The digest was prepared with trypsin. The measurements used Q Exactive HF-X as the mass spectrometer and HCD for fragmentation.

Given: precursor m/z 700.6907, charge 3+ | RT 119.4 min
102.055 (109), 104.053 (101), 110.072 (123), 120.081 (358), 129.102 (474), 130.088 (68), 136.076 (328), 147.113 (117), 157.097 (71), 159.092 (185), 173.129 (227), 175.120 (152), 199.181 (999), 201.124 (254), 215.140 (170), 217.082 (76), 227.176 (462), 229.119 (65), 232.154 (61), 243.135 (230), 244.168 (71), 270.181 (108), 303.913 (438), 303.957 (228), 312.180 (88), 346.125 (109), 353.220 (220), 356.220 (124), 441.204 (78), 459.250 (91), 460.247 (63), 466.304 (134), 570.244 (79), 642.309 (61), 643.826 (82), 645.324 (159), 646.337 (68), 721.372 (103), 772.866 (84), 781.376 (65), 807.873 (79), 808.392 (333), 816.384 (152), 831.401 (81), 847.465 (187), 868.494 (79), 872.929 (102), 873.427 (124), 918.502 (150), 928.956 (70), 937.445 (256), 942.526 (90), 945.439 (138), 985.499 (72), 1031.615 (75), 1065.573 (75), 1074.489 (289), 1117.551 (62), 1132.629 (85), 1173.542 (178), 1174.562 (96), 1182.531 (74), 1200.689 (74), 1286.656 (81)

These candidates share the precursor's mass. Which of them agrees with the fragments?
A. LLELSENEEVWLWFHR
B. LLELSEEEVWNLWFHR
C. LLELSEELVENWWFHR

Candidate C, LLELSEELVENWWFHR. In terms of matched b and y ions, the counts are 10 for A, 12 for B and 16 for C.

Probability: 99%
Fragment annotation: immonium E = 102.055 | immonium H = 110.072 | immonium F = 120.081 | immonium W = 159.092 | int LS-CO = 173.129 | y1 = 175.120 | a2 = 199.181 | int LS = 201.124 | int LE-CO = 215.140 | int SE = 217.082 | b2 = 227.176 | int VE = 229.119 | int LE = 243.135 | y2 = 312.180 | int SEE = 346.125 | b3 = 356.220 | y3 = 459.250 | y9²⁺ = 643.826 | y4 = 645.324 | y11²⁺ = 772.866 | y12-NH3²⁺ = 807.873 | y12²⁺ = 816.384 | y5 = 831.401 | y13²⁺ = 872.929 | y13²⁺ isotope = 873.427 | y14²⁺ = 937.445 | y6 = 945.439 | y7 = 1074.489 | y8 = 1173.542 | y9 = 1286.656